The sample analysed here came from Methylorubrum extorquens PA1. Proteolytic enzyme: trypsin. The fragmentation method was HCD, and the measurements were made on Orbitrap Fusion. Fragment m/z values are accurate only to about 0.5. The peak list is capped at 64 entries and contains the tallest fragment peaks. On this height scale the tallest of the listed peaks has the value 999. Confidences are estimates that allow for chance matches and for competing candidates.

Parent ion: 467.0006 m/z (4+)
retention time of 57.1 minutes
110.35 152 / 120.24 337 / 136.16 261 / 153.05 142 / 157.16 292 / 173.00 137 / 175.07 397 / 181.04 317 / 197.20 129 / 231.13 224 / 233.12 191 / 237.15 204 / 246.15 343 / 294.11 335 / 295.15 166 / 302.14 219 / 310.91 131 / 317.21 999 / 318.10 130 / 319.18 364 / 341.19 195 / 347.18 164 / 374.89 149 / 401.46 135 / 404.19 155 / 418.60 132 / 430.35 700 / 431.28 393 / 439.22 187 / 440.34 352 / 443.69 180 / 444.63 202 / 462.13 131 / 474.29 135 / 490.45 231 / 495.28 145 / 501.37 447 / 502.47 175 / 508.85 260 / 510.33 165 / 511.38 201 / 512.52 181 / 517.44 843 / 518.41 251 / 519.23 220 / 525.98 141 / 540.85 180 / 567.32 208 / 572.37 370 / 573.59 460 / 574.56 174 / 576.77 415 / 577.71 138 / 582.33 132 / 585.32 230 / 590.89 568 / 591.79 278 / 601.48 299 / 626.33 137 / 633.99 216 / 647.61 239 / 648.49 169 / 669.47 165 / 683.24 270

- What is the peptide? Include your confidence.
  1) VGFAHPGHTEFLAALAAR - almost certain

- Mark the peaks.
  120.24 imm. F; 157.16 b2; 175.07 y1; 246.15 y2; 317.21 y3; 347.18 a4; 430.35 y4; 501.37 y5; 502.47 y5 M+1; 517.44 b10++; 572.37 y6; 590.89 b11++; 647.61 b12++

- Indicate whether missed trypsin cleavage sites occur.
  There are none.

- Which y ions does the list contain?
  y1, y2, y3, y4, y5 and y6.

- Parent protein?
  4-hydroxythreonine-4-phosphate dehydrogenase (pdxA, A9VXC3), residues 134 to 151.